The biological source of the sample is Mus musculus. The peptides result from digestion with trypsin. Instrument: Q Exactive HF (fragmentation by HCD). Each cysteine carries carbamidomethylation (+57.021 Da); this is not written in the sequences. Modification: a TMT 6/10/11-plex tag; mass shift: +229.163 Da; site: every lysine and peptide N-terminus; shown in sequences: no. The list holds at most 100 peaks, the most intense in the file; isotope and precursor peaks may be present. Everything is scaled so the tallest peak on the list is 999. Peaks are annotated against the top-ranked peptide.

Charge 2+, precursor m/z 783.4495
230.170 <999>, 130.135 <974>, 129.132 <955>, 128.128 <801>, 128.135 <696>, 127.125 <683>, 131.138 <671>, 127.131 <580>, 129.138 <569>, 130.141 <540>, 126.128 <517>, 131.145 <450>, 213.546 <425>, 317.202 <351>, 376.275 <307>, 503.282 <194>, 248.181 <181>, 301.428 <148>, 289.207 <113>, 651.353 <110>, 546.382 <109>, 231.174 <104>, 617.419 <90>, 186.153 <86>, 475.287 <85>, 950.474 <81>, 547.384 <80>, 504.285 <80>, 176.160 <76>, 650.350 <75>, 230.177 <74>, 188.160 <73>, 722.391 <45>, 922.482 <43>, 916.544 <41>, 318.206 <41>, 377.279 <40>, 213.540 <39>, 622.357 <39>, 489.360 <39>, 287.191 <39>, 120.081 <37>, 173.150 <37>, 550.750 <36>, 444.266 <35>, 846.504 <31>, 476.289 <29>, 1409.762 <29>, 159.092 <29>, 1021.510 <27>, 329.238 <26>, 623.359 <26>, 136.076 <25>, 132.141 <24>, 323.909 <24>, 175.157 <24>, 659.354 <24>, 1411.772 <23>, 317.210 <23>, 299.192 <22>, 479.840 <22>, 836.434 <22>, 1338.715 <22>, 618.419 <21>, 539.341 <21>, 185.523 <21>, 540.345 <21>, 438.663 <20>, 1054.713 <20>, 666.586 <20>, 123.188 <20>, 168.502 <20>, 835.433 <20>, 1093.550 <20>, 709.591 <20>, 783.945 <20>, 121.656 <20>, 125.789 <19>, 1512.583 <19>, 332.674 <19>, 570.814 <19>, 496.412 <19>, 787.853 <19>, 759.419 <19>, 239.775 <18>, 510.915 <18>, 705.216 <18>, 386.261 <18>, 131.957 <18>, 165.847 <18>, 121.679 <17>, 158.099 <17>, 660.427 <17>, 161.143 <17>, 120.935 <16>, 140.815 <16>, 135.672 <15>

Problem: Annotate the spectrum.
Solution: 120.081 F immonium, 126.128 reporter, 127.125 reporter, 127.131 reporter, 128.128 reporter, 128.135 reporter, 129.132 reporter, 129.138 reporter, 130.135 reporter, 130.141 reporter, 131.138 reporter, 131.145 reporter, 132.141 reporter iso1, 159.092 W immonium, 230.170 cleaved tag, 231.174 cleaved tag iso1, 289.207 a1, 317.202 b1, 318.206 b1 iso1, 376.275 y1, 377.279 y1 iso1, 475.287 a2, 476.289 a2 iso1, 489.360 y2, 503.282 b2, 504.285 b2 iso1, 546.382 y3, 547.384 y3 iso1, 617.419 y4, 618.419 y4 iso1, 622.357 a3, 623.359 a3 iso1, 650.350 b3, 835.433 b5, 916.544 y7

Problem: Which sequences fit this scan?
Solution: SWFANNAGLK (firm)